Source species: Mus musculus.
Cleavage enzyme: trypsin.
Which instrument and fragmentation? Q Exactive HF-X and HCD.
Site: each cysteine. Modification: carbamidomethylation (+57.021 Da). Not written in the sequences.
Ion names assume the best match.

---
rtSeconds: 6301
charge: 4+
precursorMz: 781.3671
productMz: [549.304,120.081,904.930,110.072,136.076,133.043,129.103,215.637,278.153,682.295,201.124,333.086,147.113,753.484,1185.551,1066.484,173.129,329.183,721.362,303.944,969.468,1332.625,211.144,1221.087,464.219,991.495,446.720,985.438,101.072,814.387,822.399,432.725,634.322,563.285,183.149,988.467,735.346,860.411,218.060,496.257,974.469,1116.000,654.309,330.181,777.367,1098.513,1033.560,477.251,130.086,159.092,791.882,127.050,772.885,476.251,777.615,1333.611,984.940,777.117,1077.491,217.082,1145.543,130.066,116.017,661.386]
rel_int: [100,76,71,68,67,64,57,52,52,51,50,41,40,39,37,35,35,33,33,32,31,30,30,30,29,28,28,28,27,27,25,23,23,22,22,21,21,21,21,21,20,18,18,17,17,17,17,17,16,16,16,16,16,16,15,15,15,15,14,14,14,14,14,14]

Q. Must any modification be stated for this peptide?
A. No modifications to list.

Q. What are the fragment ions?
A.
ion	m/z
y1	147.113
y2	278.153
y4	464.219
y5	563.285
y6	634.322
y7	721.362
y8	822.399
y9	969.468
y10	1098.513
y11	1185.551
y12	1332.625
y13^2	735.346
y14^2	791.882
y16^2	904.930
y17^2	984.940
y18^2	1066.484
y19^2	1116.000
y21^2	1221.087
y21^3	814.387
b2	218.060
b3	333.086
b6	682.295
b8^2	446.720
b9	991.495
b9^2	496.257
b18^2	1077.491
y1-H2O	129.103
y1-NH3	130.086
a1	133.043
precursor-NH3^4	777.117
int. PL-CO	183.149
int. PL	211.144
int. SE	217.082
int. SAVA	329.183
immonium H	110.072
immonium F	120.081
immonium Y	136.076
precursor-NH3^4+i	777.367
precursor-NH3^4+2i	777.615
y17^2+i	985.438

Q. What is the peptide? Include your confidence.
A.
  CGDLVHPLVYCPELHFSEFTSAVADMK	0.99

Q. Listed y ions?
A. y1, y2, y4, y5, y6, y7, y8, y9, y10, y11, y12, y13, y14, y16, y17, y18, y19 and y21.

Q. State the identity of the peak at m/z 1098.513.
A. m/z 1098.513 is due to y10, that is, the last 10 residues (EFTSAVADMK), charge 1+.

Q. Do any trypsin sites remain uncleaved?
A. Missed sites: 0.

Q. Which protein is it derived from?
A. Probable aminopeptidase NPEPL1 (Npepl1, Q6NSR8), residues 404 to 430.